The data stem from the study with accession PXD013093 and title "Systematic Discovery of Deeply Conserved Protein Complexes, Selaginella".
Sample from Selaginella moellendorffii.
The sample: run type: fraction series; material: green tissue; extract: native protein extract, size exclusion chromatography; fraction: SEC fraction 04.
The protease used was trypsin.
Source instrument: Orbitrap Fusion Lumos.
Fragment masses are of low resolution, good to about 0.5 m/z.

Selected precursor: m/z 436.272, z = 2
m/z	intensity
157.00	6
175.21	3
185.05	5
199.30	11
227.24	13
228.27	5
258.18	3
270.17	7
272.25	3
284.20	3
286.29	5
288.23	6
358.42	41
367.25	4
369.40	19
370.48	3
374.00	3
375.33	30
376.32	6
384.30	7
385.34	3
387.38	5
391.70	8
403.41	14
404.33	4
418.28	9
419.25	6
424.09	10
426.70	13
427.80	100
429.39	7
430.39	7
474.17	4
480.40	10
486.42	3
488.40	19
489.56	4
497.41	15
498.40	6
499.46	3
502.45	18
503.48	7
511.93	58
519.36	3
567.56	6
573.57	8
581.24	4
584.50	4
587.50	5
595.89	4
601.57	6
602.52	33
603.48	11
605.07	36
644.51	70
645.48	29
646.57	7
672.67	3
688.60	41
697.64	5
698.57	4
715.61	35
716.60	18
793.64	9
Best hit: GVLNLSIR (prob. 99%)
PTMs: none
Monoisotopic mass: 870.5287 Da
Bonds covered: 6 of 7
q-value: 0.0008
Fragment annotation:
157.00	6	n/a
175.21	3	y1
185.05	5	n/a
199.30	11	n/a
227.24	13	n/a
228.27	5	n/a
258.18	3	n/a
270.17	7	b3
272.25	3	n/a
284.20	3	n/a
286.29	5	n/a
288.23	6	y2
358.42	41	y6 2+
367.25	4	b4-NH3
369.40	19	n/a
370.48	3	n/a
374.00	3	n/a
375.33	30	y3
376.32	6	y3 M+1
384.30	7	b4
385.34	3	n/a
387.38	5	n/a
391.70	8	n/a
403.41	14	n/a
404.33	4	n/a
418.28	9	n/a
419.25	6	n/a
424.09	10	n/a
426.70	13	n/a
427.80	100	n/a
429.39	7	n/a
430.39	7	n/a
474.17	4	n/a
480.40	10	b5-NH3
486.42	3	n/a
488.40	19	y4
489.56	4	y4 M+1
497.41	15	b5
498.40	6	b5 M+1
499.46	3	n/a
502.45	18	n/a
503.48	7	n/a
511.93	58	n/a
519.36	3	n/a
567.56	6	n/a
573.57	8	n/a
581.24	4	n/a
584.50	4	n/a
587.50	5	n/a
595.89	4	n/a
601.57	6	n/a
602.52	33	y5
603.48	11	y5 M+1
605.07	36	n/a
644.51	70	n/a
645.48	29	n/a
646.57	7	n/a
672.67	3	n/a
688.60	41	n/a
697.64	5	n/a
698.57	4	n/a
715.61	35	y6
716.60	18	y6 M+1
793.64	9	n/a